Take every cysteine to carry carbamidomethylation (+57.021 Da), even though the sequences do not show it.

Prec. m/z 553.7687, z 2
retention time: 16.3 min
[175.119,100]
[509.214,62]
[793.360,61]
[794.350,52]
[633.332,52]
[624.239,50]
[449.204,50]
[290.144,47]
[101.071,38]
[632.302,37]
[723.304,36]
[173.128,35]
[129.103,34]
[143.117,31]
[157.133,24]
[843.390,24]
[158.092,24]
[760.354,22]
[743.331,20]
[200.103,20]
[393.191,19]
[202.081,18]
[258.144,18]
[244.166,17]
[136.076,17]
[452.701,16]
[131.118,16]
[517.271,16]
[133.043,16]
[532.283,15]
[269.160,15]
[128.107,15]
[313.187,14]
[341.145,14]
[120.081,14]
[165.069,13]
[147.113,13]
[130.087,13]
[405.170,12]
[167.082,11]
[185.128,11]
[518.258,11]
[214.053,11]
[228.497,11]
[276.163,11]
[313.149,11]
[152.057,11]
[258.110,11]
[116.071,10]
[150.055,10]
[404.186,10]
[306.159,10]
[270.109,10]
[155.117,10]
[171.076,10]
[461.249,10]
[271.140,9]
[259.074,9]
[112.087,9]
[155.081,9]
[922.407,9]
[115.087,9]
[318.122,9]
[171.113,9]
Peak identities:
* 101.071 = Imm-Q
* 112.087 = Imm-R-NH3
* 133.043 = Imm-C(cam)
* 157.133 = a2
* 158.092 = y1-NH3
* 175.119 = y1
* 185.128 = b2
* 271.140 = AQA internal
* 313.187 = b3
* 318.122 = y2-NH3
* 452.701 = y8-H2O++
* 509.214 = y4
* 624.239 = y5
* 723.304 = y6
* 794.350 = y7
* 922.407 = y8
Best match: LAQAVDSSCR
Est. probability: 99%
Runners-up: -
Precursor mass error: +3.8 ppm
Matched intensity: 35%
Cleavages seen: 6 of 9
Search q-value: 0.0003
Observed mass: 1105.523 Da
Order not shown by the fragments: L1-A2, S7-C9

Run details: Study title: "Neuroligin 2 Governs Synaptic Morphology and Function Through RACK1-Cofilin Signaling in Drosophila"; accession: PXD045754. The specimen is from Drosophila melanogaster. Conditions of this sample: extract: affinity pull-down. The peptides result from digestion with trypsin. Measured on Q Exactive (HCD).